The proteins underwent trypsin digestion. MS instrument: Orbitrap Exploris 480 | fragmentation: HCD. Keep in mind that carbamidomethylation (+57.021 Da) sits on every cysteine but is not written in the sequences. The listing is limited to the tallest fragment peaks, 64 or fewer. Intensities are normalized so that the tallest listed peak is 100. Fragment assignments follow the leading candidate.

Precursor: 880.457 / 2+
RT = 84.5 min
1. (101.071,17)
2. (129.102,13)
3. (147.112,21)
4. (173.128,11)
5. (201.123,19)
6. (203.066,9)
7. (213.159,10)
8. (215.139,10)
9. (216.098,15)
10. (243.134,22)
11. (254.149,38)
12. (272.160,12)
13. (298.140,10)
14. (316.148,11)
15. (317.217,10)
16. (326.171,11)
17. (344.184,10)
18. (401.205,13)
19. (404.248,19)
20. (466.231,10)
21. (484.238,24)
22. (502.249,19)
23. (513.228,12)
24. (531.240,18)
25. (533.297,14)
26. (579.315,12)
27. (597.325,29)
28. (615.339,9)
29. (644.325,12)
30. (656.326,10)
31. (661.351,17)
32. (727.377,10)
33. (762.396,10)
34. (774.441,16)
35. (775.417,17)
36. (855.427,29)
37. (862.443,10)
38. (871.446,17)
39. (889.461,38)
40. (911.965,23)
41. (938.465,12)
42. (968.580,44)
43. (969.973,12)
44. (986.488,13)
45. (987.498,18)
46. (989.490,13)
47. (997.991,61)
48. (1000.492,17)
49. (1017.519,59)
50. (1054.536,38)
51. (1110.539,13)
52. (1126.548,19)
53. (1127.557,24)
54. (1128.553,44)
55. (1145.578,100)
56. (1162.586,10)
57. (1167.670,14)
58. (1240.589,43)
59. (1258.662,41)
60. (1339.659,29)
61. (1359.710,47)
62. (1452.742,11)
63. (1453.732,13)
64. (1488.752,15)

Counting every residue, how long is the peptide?
Residue count: 16.

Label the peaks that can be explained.
101.071: imm(Q)
129.102: y(1)-H2O
147.112: y(1)
215.139: TL internal
243.134: LE internal
254.149: b(3)-H2O
272.160: b(3)
317.217: y(3)
326.171: TLE-H2O internal
344.184: TLE internal
401.205: b(4)
404.248: y(4)
484.238: b(5)-H2O
502.249: b(5)
533.297: y(5)
597.325: b(6)-H2O
615.339: b(6)
644.325: y(6)-NH3
661.351: y(6)
774.441: y(7)
871.446: b(8)
889.461: y(8)
1000.492: y(9)-NH3
1017.519: y(9)
1127.557: y(10)-H2O
1128.553: y(10)-NH3
1145.578: y(10)
1258.662: y(11)
1359.710: y(12)
1488.752: y(13)

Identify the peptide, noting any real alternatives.
1) GTLETIQQDLQESGIK: confident, 99%
Probable second peptide in the scan: LSDSQLGDLGEALVNSTYSQKQER/3 at m/z 880.10, with b(2) 201.123, b(3) 316.148, b(5) 531.240, y(7) 938.465, y(9) 1126.548, y(10) 1240.589, y(11) 1339.659, y(12) 1452.742